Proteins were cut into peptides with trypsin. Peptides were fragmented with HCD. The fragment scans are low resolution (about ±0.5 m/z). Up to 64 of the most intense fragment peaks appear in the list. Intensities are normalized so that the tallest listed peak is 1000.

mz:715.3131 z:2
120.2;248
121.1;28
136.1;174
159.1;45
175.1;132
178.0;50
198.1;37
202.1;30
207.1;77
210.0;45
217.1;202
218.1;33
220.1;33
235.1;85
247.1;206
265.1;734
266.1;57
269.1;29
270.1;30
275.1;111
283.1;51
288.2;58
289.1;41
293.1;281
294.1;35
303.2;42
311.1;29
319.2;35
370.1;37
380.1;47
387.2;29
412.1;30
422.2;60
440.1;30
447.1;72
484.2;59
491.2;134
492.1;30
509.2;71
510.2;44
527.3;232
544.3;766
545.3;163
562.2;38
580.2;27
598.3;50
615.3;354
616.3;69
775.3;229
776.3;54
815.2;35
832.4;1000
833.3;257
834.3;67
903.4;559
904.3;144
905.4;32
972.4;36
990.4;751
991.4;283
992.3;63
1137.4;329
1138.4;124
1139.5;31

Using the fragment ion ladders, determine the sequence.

In neutral form, the 2+ precursor at m/z 715.3131 has a mass of 1428.612 Da.

Take water plus a proton (19.018) as the start and read the y series from the C-terminus:
y1 175.1: +156.1 = R
y2 303.2: +128.1 = K/Q
y4 447.1: +143.9 = a gap consistent with G + S
y5 544.3: +97.2 = P
y6 615.3: +71.0 = A
y7 775.3: +160.0 = C(+57.02)
y8 832.4: +57.1 = G
y9 903.4: +71.0 = A
y10 990.4: +87.0 = S
y11 1137.4: +147.0 = F
Final y -> MH+: 292.2 = a gap consistent with E + Y

b series read N-terminus first; origin at a proton (1.007):
b2 293.1: +292.1 = a gap consistent with E + Y
b3 440.1: +147.0 = F
b? 815.2: +375.1 = residues not identified by this step

Sequence with mass gaps: [gap 292.1]FSAGC(+57.02)AP[gap 143.9](K/Q)R.

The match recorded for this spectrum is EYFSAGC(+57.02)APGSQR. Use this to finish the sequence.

292.1 = EY (calculated 292.106)
143.9 = GS (calculated 144.053)
The whole peptide comes to 1428.609 Da, against 1428.612 measured.

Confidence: 0.99
Annotated peaks:
  175.1 y1
  303.2 y2
  447.1 y4
  544.3 y5
  615.3 y6
  775.3 y7
  832.4 y8
  903.4 y9
  990.4 y10
  1137.4 y11
  293.1 b2
  440.1 b3
  815.2 b7
  972.4 y10-H2O
  275.1 b2-H2O
  422.2 b3-H2O
  509.2 b4-H2O
  580.2 b5-H2O
  265.1 a2
  412.1 a3
  527.3 b4 or y5-NH3
  120.2 immonium F
  136.1 immonium Y
  545.3 y5 M+1
  616.3 y6 M+1
  776.3 y7 M+1
  833.3 y8 M+1
  904.3 y9 M+1
  991.4 y10 M+1
  1138.4 y11 M+1